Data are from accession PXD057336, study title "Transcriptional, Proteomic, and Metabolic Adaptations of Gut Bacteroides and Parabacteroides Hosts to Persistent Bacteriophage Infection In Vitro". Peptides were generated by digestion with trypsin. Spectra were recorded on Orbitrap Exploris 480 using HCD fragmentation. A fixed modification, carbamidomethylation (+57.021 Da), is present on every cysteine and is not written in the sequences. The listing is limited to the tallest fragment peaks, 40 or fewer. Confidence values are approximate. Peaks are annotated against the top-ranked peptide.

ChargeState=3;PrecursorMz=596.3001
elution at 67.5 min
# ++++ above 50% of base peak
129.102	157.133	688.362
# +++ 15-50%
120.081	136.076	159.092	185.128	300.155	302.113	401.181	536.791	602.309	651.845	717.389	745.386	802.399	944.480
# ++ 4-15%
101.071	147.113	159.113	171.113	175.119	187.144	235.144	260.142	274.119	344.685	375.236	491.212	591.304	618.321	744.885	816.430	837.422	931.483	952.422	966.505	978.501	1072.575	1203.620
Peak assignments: nothing assigned
Peptide matches: no reliable match